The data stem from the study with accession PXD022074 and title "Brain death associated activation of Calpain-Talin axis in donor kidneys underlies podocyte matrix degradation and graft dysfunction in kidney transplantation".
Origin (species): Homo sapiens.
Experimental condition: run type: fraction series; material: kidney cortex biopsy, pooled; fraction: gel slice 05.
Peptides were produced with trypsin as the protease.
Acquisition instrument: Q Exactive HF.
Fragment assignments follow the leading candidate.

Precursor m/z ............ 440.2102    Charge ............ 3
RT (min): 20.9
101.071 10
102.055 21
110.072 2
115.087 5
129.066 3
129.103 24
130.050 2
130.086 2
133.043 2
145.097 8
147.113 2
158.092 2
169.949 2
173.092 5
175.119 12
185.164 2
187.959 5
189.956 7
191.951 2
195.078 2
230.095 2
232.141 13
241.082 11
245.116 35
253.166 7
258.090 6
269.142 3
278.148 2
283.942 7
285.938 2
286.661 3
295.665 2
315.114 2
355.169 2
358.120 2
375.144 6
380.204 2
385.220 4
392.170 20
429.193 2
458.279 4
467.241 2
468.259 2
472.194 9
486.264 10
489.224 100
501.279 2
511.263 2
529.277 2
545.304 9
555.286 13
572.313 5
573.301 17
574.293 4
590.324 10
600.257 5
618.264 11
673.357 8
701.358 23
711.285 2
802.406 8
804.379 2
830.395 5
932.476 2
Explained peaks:
175.119: y(1)
232.141: y(2)
392.170: y(3)
489.224: y(4)
245.116: y(4) 2+
618.264: y(5)
385.220: b(3)
486.264: b(4)
573.301: b(5)
701.358: b(6)
830.395: b(7)
158.092: y(1)-NH3
375.144: y(3)-NH3
472.194: y(4)-NH3
600.257: y(5)-H2O
253.166: b(2)-NH3
468.259: b(4)-H2O
555.286: b(5)-H2O
278.148: b(5)-H2O 2+
545.304: a(5)
802.406: a(7)
230.095: int(PC[+57.0215]-CO)
258.090: int(PC[+57.0215])
315.114: int(PC[+57.0215]G)
101.071: imm Q
102.055: imm E
133.043: imm C(cam)
Leading candidate: IRDTSQEPC[+57.0215]GR
Conf.: 0.99
Could also be: -
Modifications: carbamidomethylation on C9 | Explained intensity: 70% | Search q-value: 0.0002 | From protein: Ankyrin-3 (ANK3, Q12955) | Protein positions: 1401-1411 | Protein's organism: Homo sapiens | Neutral mass: 1317.609 Da | Order not shown by the fragments: I1-D3